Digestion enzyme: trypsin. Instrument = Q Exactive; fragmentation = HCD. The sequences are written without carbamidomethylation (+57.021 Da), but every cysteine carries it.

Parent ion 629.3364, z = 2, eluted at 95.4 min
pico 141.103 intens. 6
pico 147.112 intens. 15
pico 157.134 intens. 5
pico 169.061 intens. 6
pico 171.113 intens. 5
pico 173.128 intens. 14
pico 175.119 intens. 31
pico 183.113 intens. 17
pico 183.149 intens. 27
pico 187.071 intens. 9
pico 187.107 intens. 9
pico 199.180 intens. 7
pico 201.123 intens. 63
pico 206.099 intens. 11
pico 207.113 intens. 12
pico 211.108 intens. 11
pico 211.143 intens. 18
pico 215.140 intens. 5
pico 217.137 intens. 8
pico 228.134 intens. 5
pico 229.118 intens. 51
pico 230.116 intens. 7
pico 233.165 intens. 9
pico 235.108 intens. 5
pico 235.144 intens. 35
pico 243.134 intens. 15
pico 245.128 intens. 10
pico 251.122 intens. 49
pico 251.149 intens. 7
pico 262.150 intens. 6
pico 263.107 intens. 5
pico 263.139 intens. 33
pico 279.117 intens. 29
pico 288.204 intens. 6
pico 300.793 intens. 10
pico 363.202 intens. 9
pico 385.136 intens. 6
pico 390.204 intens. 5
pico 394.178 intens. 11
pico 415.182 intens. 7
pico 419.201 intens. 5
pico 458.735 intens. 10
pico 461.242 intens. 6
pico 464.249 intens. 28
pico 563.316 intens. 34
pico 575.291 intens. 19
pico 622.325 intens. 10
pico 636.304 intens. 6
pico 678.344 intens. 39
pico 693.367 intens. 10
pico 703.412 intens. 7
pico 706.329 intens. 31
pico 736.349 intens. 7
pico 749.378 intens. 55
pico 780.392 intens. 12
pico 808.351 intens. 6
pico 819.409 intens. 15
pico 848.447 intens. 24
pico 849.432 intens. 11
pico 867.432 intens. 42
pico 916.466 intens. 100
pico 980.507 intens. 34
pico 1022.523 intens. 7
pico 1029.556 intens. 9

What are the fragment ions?
175.119 [y1 +R], 262.150 [y2 +S], 390.204 [y4 +AG], 461.242 [y5 +A], 575.291 [y6 +N], 706.329 [y7 +M], 819.409 [y8 +L], 916.466 [y9 +P], 458.735 [y9(2+)], 1029.556 [y10 +L], 229.118 [b2 +EV], 245.128 [y2-NH3], 211.108 [b2-H2O], 780.392 [b7-NH3], 201.123 [a2]

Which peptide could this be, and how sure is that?
EVLPLMNAAGSR
Chance of being right: 99%

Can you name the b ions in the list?
b2.

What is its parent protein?
NLR family member X1 (Nlrx1, Q5FVQ8), residues 223 to 234.